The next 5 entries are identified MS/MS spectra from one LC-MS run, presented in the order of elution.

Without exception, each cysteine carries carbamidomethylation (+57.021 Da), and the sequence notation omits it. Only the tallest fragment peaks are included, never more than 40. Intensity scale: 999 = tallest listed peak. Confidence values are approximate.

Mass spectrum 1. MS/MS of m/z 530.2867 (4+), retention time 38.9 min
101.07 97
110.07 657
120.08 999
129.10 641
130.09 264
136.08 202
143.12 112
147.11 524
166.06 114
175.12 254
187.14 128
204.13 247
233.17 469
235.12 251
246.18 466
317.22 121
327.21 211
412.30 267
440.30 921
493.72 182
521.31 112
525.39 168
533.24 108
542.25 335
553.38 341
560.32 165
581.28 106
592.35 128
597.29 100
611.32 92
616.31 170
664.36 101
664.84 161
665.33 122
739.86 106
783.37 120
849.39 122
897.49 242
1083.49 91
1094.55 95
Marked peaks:
* 110.07 = imm(H)
* 120.08 = imm(F)
* 129.10 = y1-H2O
* 130.09 = y1-NH3
* 147.11 = y1
* 204.13 = y2
* 317.22 = y3
* 327.21 = b3
* 412.30 = a4
* 440.30 = b4
* 521.31 = y5
* 525.39 = a5
* 553.38 = b5
* 581.28 = int. PAHAGF
* 592.35 = y6
* 611.32 = b13^2
* 739.86 = y16^2
* 783.37 = y17^2
* 897.49 = y9
Possible sequences:
- RVALLSGGGSGHEPAHAGFIGK (90%)
Formula: C93H148N30O27

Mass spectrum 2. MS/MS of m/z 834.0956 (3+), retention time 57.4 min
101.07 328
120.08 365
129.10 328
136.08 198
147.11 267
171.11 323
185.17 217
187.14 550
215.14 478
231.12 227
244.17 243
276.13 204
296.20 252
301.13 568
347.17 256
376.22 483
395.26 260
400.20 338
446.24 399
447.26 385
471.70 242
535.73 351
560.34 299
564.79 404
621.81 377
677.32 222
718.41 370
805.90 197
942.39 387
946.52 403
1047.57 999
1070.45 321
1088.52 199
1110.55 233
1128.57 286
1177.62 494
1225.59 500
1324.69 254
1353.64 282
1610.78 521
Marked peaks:
* 101.07 = imm(Q)
* 129.10 = y1-H2O
* 147.11 = y1
* 171.11 = b2
* 376.22 = y3
* 447.26 = y4
* 560.34 = y5
* 677.32 = b12^2
* 718.41 = y7
* 946.52 = y9
* 1047.57 = y10
* 1110.55 = b10
* 1225.59 = b11
* 1353.64 = b12
Possible sequences:
- LGLPNRDQTDDQVTIDSALATQK selected as M+1 (90%)
Formula: C104H175N31O40

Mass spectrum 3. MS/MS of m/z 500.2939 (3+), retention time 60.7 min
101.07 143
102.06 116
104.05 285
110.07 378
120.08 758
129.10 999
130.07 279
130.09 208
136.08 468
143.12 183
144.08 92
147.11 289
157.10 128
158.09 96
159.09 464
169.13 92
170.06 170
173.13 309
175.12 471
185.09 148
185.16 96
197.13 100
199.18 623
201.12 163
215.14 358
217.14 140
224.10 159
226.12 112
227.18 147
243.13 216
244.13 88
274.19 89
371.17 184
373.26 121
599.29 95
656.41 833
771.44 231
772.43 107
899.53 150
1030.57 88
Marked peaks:
* 102.06 = imm(E)
* 104.05 = imm(M)
* 158.09 = y1-NH3
* 175.12 = y1
* 199.18 = a2
* 227.18 = b2
* 274.19 = y2
* 373.26 = y3
* 656.41 = y6
* 771.44 = y7
* 899.53 = y8
* 1030.57 = y9
Possible sequences:
- LIELMKDPSVVVR (99%)
Formula: C67H119N17O19S

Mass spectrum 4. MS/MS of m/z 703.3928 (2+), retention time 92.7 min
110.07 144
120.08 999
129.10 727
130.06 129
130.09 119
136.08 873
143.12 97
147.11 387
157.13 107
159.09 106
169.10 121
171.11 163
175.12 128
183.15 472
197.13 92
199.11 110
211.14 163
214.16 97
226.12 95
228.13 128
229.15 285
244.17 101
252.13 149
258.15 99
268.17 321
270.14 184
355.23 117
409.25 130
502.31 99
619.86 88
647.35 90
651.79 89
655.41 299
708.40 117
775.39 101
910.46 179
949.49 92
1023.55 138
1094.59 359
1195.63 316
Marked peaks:
* 129.10 = y1-H2O
* 130.09 = y1-NH3
* 136.08 = imm(Y)
* 147.11 = y1
* 159.09 = imm(W)
* 171.11 = int. PT-CO
* 183.15 = a2
* 199.11 = int. PT
* 211.14 = b2
* 229.15 = y2-NH3
* 252.13 = int. PTA-H2O
* 270.14 = int. PTA
* 409.25 = y3
* 708.40 = y5
* 910.46 = y7
* 1023.55 = y8
* 1094.59 = y9
* 1195.63 = y10
Possible sequences:
- LPTAISDWLYVK (99%)
Formula: C68H104N14O18

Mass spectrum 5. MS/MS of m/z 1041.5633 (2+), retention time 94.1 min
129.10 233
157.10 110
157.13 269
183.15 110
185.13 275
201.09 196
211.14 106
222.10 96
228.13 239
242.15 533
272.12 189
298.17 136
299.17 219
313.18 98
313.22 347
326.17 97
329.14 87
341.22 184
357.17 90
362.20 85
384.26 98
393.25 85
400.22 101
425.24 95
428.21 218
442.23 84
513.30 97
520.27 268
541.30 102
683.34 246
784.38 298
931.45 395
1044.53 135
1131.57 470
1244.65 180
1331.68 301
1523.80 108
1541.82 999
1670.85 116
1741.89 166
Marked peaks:
* 129.10 = y1-H2O
* 157.10 = int. GV
* 157.13 = a2
* 183.15 = int. PL-CO
* 185.13 = b2
* 201.09 = int. AE
* 211.14 = int. PL
* 228.13 = int. GVA
* 242.15 = b3
* 298.17 = int. PLS
* 313.22 = a4
* 341.22 = b4
* 357.17 = int. GVAE
* 362.20 = y3
* 513.30 = a6
* 520.27 = y5
* 541.30 = b6
* 683.34 = y6
* 784.38 = y7
* 931.45 = y8
* 1044.53 = y9
* 1131.57 = y10
* 1244.65 = y11
* 1331.68 = y12
* 1523.80 = y14-H2O
* 1541.82 = y14
* 1670.85 = y15
* 1741.89 = y16
Possible sequences:
- AIGVAEPLSISIFTYGTSQK (99%)
Formula: C95H152N22O30

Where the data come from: This sample is of Homo sapiens origin. Sample conditions: material: liver tissue; method: LC-MS/MS, Q Exactive HF. Ions fragmented via HCD.